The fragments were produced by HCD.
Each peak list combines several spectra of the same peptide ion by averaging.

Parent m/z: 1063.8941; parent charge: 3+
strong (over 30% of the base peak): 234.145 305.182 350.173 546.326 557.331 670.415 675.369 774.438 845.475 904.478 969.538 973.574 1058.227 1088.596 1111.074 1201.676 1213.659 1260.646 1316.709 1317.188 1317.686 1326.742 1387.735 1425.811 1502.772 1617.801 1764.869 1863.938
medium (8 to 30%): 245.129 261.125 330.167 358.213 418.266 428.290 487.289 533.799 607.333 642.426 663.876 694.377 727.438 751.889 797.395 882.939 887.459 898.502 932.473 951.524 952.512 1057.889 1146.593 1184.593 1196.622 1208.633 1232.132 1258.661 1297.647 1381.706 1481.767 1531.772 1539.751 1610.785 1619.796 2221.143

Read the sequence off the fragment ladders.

In neutral form, the 3+ precursor at m/z 1063.8941 has a mass of 3188.660 Da.

y ions read from the C-terminal end; the starting point is water plus a proton (19.018):
y2 234.145: +215.127 = a gap that fits K + S (order open)
y3 305.182: +71.037 = A
y4 418.266: +113.084 = L/I
y ion 546.326: +128.060 = a gap that fits Q, or A + G (order open)
y ion 675.369: +129.043 = E
y ion 774.438: +99.069 = V
y ion 845.475: +71.037 = A
y ion 973.574: +128.099 = K
y ion 1088.596: +115.022 = D
y ion 1201.676: +113.080 = L/I
y ion 1316.709: +115.033 = D
y ion 1387.735: +71.026 = A
y ion 1502.772: +115.037 = D
y ion 1617.801: +115.029 = D
y ion 1764.869: +147.068 = F
y ion 1863.938: +99.069 = V
y ion 2221.143: +357.205 = an open gap
Gap from the last y ion to MH+: 968.52 = an open gap

The b series is read from the N-terminus and starts from a proton (1.007):
b ion 428.290: +427.283 = an open gap
b ion 557.331: +129.041 = E
b ion 670.415: +113.084 = L/I
b ion 727.438: +57.023 = G
b ion 898.502: +171.064 = a gap that fits G + N (order open)
b ion 969.538: +71.036 = A
b ion 1213.659: +244.121 = a gap that fits F + P, or L/I + M (order open)
b ion 1326.742: +113.083 = L/I
b ion 1425.811: +99.069 = V

So far the sequence reads {427.283}ELG{171.064}A{244.121}LVFDDADLDKAVE{128.060}LA{215.127}, with masses in place of the unread parts. Each L may be isoleucine.

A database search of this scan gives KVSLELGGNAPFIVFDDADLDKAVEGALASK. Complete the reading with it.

427.283: KVSL, 427.279 by calculation
171.064: GN, 171.064 by calculation
244.121: PF, 244.121 by calculation
128.060: GA, 128.059 by calculation
215.127: SK, 215.127 by calculation
Its calculated mass is 3188.661 Da, and the precursor gives 3188.660.

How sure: 99%
Identified fragments:
234.145: y2
245.129: int PF
305.182: y3
330.167: int SLE
358.213: int PFI
418.266: y4
428.290: b4
487.289: y10²⁺
533.799: b11²⁺
546.326: y6
557.331: b5
607.333: b12²⁺
642.426: a6
663.876: b13²⁺
670.415: b6
675.369: y7
694.377: y14²⁺
727.438: b7
751.889: y15²⁺
774.438: y8
845.475: y9
882.939: y17²⁺
898.502: b9
932.473: y18²⁺
951.524: b10-H2O
952.512: b10-NH3
969.538: b10
973.574: y10
1057.889: prec-H2O³⁺
1058.227: prec-NH3³⁺
1088.596: y11
1111.074: y21²⁺
1146.593: y22²⁺
1201.676: y12
1208.633: b23²⁺
1213.659: b12
1232.132: y24²⁺
1260.646: y25²⁺
1316.709: y13
1317.188: y26²⁺
1317.686: y26²⁺ 13C
1326.742: b13
1381.706: y27²⁺
1387.735: y14
1425.811: b14
1481.767: y29²⁺
1502.772: y15
1617.801: y16
1764.869: y17
1863.938: y18
2221.143: y21